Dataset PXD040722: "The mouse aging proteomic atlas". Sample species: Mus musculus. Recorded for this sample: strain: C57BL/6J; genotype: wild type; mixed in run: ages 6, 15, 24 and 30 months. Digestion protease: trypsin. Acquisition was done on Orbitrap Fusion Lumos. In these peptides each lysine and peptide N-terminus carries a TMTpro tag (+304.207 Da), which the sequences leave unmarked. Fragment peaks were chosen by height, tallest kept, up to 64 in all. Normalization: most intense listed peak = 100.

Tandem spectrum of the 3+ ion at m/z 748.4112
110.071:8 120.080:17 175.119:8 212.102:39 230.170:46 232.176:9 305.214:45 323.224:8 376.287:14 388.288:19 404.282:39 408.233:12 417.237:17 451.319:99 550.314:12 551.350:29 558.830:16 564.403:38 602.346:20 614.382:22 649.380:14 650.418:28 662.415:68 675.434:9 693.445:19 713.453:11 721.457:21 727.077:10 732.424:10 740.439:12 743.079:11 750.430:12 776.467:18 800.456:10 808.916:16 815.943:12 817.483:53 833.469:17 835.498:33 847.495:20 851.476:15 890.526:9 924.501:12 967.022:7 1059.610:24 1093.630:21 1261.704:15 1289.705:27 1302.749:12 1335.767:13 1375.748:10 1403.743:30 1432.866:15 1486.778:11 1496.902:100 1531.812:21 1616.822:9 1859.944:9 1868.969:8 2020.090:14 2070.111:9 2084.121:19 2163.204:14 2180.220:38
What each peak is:
451.32: y1
817.48: b4
305.21: intact tag
564.40: y2
1403.74: b9
1289.71: b8
1059.61: b6
693.45: y3
1261.70: a8
1486.78: b10-CH4SO
800.46: b4-NH3
1375.75: a9
727.08: prec-CH4SO+++
675.43: y3-H2O
890.53: y5-CH4SO
Best candidate: RIQDLETENM(ox)ELK [0.99]
PTMs: oxidation on M10
Monoisotopic mass: 2242.2124 Da
Mass error: -0.3 ppm
Source protein: PTB domain-containing engulfment adapter protein 1 (Gulp1, Q8K2A1)
Species: Mus musculus
Order taken from the database: R1-D4, L5-E6, T7-E8